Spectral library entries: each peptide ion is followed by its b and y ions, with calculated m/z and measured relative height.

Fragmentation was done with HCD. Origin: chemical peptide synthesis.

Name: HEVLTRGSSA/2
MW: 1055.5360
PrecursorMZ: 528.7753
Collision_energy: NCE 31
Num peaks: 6
267.109 51 b2
366.177 14 b3
578.289 11 y6
691.373 33 y7
790.442 100 y8
919.484 91 y9

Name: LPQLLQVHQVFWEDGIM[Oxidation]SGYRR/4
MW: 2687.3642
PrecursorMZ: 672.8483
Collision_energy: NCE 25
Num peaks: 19
175.119 27 y1
211.144 71 b2
300.157 15 y7+++
339.203 34 b3
452.287 26 b4
465.282 14 b8++
478.243 65 y8++
529.311 48 b9++
535.756 16 y9++
578.846 31 b10++
600.277 28 y10++
665.988 26 y16+++
693.317 62 y11++
746.369 100 y18+++
766.851 62 y12++
784.064 99 y19+++
816.385 43 y13++
826.750 71 y20+++
880.415 44 y14++

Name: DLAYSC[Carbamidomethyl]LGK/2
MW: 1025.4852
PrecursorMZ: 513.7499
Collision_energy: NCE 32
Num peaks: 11
147.113 26 y1
204.134 15 y2
229.118 95 b2
300.155 29 b3
317.218 14 y3
364.176 6 y6++
477.249 19 y4
550.251 8 b5
564.281 49 y5
727.344 66 y6
798.381 100 y7

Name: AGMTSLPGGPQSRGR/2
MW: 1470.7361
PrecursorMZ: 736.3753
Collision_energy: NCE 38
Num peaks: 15
129.066 3 b2
175.119 14 y1
232.140 14 y2
260.106 15 b3
361.154 15 b4
448.186 13 b5
456.244 100 y9++
512.786 19 y10++
556.302 8 y11++
561.270 7 b6
606.826 21 y12++
658.323 8 b7
700.385 7 y6
814.428 9 y8
911.481 89 y9

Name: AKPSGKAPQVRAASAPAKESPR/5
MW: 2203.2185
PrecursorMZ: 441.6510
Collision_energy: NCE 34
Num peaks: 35
136.589 1 y2++
175.119 42 y1
200.139 22 b2
272.172 15 y2
297.192 7 b3
308.674 14 y5++
344.193 28 y6++
359.204 48 y3
369.219 2 b8++
392.719 35 y7++
428.238 5 y8++
441.246 25 b5
471.754 2 y9++
488.246 100 y4
489.939 2 y14+++
522.290 45 y15+++
545.969 19 y16+++
569.341 3 b6
588.667 7 y17+++
596.352 2 b12++
607.674 13 y18+++
616.341 40 y5
636.685 27 y19+++
640.378 5 b7
670.376 4 y13++
675.386 5 b14++
687.378 30 y6
710.905 6 b15++
734.405 5 y14++
782.931 71 y15++
784.431 23 y7
818.450 39 y16++
855.468 2 y8
882.497 3 y17++
1084.575 1 y11

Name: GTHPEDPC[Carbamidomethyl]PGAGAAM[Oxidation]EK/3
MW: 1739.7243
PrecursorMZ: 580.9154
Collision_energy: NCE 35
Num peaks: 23
147.113 9 y1
159.076 5 b2
212.099 3 y3++
276.155 3 y2
283.136 6 y5++
296.135 22 b3
319.132 4 b6++
367.659 16 b7++
423.191 10 y3
424.203 84 y9++
447.674 15 b8++
494.228 11 y4
504.218 4 y10++
522.231 13 b5
524.711 6 b10++
565.265 10 y5
622.286 52 y6
637.258 100 b6
693.324 23 y7
734.310 23 b7
750.345 43 y8
847.398 77 y9
894.341 47 b8

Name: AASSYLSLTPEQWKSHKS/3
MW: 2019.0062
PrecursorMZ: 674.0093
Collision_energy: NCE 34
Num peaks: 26
106.050 8 y1
143.081 62 b2
230.114 16 b3
234.145 22 y2
371.204 12 y3
458.236 19 y4
480.209 4 b5
515.259 5 y8++
563.786 93 y9++
586.331 21 y5
593.293 4 b6
614.309 47 y10++
670.852 11 y11++
714.367 38 y12++
770.910 23 y13++
772.410 22 y6
852.441 7 y14++
894.457 13 b9
895.957 6 y15++
900.469 11 y7
939.473 9 y16++
1029.511 8 y8
1126.564 100 y9
1227.612 26 y10
1340.696 5 y11
1427.728 11 y12

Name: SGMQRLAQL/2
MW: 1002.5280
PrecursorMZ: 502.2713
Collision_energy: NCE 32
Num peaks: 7
132.102 34 y1
260.160 15 y2
560.261 34 b5
673.345 43 b6
728.441 48 y6
744.382 100 b7
872.441 42 b8

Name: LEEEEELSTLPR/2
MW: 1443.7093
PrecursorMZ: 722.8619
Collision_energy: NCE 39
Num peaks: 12
175.119 100 y1
243.134 67 b2
272.172 56 y2
372.177 18 b3
385.256 12 y3
486.303 14 y4
573.336 46 y5
686.420 32 y6
815.462 30 y7
944.505 32 y8
1073.547 19 y9
1202.590 27 y10

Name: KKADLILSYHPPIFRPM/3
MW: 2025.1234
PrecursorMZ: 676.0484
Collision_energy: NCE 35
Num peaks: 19
129.102 100 b2++
150.058 7 y1
247.111 7 y2
257.197 6 b2
380.712 19 y6++
429.239 40 y7++
497.768 3 y8++
550.281 13 y4
556.345 6 b5
663.365 10 y5
679.358 6 y11++
735.900 4 y12++
760.417 38 y6
857.470 85 y7
885.474 12 y15++
994.529 13 y8
1032.609 7 b9
1157.592 3 y9
1169.668 6 b10

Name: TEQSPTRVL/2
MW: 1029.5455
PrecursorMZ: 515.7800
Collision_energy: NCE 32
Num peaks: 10
132.102 8 y1
231.098 45 b2
231.170 4 y2
293.190 17 y5++
359.156 12 b3
387.271 6 y3
488.319 12 y4
585.372 100 y5
672.404 93 y6
800.462 82 y7

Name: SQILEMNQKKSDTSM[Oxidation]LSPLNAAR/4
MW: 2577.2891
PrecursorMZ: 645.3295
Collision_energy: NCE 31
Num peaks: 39
175.119 5 y1
216.098 52 b2
246.156 1 y2
317.193 2 y3
321.190 17 y6++
329.182 13 b3
364.706 3 y7++
431.236 14 y4
442.266 2 b4
544.320 9 y5
571.309 3 b5
579.943 1 b15+++
626.323 1 y17+++
641.373 100 y6
646.648 1 b17+++
670.003 1 y18+++
701.853 1 b12++
702.349 2 b6
713.017 2 y19+++
728.405 18 y7
750.712 3 y20+++
753.883 2 y14++
778.387 2 b21+++
788.407 5 y21+++
795.893 2 b14++
816.392 1 b7
817.930 1 y15++
841.489 5 y8
869.411 4 b15++
925.953 1 b16++
938.981 1 y17++
944.451 1 b8
969.469 1 b17++
988.524 1 y9
1004.501 1 y18++
1069.022 1 y19++
1074.537 1 b19++
1075.556 1 y10
1176.604 1 y11

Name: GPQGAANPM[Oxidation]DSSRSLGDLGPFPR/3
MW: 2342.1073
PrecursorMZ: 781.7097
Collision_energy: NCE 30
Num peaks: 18
155.081 28 b2
283.140 26 b3
340.162 12 b4
411.199 14 b5
482.236 14 b6
573.314 5 y5
596.279 7 b7
651.352 7 y12++
686.398 42 y6
694.868 28 y13++
752.381 7 y14++
858.447 7 y8
874.425 85 y16++
931.447 43 y17++
966.965 62 y18++
1002.484 25 y19++
1030.995 100 y20++
1095.024 34 y21++

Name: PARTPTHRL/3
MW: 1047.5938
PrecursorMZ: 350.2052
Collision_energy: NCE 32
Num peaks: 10
213.135 9 y3++
213.627 7 b4++
288.203 13 y2
325.198 16 b3
425.262 45 y3
426.246 17 b4
476.278 100 y8++
526.310 27 y4
623.362 25 y5
724.410 12 y6